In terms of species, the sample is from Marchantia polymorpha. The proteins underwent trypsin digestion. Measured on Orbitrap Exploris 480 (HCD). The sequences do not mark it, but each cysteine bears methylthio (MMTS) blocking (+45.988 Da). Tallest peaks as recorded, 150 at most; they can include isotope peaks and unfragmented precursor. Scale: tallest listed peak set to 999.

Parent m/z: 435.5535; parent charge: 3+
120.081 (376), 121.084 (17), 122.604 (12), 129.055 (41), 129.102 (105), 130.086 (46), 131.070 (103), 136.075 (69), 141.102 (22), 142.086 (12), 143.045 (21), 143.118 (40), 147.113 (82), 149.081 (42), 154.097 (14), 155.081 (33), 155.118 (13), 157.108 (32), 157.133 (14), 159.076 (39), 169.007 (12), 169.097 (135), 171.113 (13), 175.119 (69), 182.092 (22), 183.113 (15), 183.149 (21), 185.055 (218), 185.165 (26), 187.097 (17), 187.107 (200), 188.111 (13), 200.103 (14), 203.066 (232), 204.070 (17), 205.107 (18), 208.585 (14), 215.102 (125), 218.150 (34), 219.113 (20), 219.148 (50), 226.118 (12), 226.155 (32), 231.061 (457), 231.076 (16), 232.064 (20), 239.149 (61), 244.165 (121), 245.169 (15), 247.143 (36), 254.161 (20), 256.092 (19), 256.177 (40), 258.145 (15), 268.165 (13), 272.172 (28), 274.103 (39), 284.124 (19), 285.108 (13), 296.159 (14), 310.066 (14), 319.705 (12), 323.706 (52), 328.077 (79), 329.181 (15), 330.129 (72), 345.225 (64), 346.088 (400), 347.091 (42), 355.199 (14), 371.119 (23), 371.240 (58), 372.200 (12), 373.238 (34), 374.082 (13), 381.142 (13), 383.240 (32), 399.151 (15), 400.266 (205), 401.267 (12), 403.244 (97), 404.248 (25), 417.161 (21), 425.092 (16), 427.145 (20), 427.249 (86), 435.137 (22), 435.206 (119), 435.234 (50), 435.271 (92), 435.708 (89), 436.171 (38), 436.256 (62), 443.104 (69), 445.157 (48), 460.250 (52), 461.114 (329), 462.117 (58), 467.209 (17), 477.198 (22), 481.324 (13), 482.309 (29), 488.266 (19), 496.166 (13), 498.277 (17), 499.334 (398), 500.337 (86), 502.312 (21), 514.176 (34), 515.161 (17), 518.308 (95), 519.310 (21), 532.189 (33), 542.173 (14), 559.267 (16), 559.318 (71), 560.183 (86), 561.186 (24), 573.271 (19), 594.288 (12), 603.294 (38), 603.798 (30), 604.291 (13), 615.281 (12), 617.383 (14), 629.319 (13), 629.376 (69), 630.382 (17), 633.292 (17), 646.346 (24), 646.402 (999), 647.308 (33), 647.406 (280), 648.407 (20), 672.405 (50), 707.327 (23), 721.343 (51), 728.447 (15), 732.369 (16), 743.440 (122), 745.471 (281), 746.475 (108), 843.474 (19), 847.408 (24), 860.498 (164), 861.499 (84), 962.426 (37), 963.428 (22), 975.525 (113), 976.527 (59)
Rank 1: VDDDDVFVRPK
Posterior probability: 99%
Lower-ranked matches: none
Precursor error: -1.7 ppm
Share of listed intensity explained: 67%
Bond coverage: 10 of 10
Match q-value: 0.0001
Observed mass: 1303.639 Da
Order not fixed by the main ion series: none
Ion assignments:
646.402 → y5
231.061 → internal DD
346.088 → internal DDD
499.334 → y4
120.081 → immonium F
461.114 → internal DDDD
745.471 → y6
647.406 → y5 isotope
203.066 → internal DD-28
400.266 → y3
187.107 → a2
860.498 → y7
215.102 → b2
244.165 → y2
975.525 → y8
746.475 → y6 isotope
129.102 → y1-18
403.244 → internal FVR
500.337 → y4 isotope
560.183 → b5
861.499 → y7 isotope
147.113 → y1
330.129 → b3
629.376 → y5-17
976.527 → y8 isotope
462.117 → internal DDDD isotope
323.706 → y5^2+
219.148 → internal VF-28
445.157 → b4
130.086 → y1-17
347.091 → internal DDD isotope
256.177 → internal VR
603.294 → y10^2+
247.143 → internal VF
373.238 → y6^2+
532.189 → a5
383.240 → y3-17
226.155 → y2-18
603.798 → y10^2+ isotope
482.309 → y4-17
404.248 → internal FVR isotope
561.186 → b5 isotope
477.198 → internal DDVF
502.312 → internal VFVR
417.161 → a4
232.064 → internal DD isotope
427.145 → b4-18
648.407 → y5 2nd isotope
254.161 → internal RP
488.266 → y8^2+
843.474 → y7-17
121.084 → immonium F isotope
630.382 → y5-17 isotope
204.070 → internal DD-28 isotope
728.447 → y6-17
245.169 → y2 isotope
542.173 → b5-18
188.111 → a2 isotope
481.324 → y4-18
594.288 → y10-18^2+
401.267 → y3 isotope
Another precursor seems to contribute: QAIVDGLR (2+), giving y1 175.119, b2 200.103, y3 345.225, y4 460.250, y5 559.318, y6 672.405, y7 743.440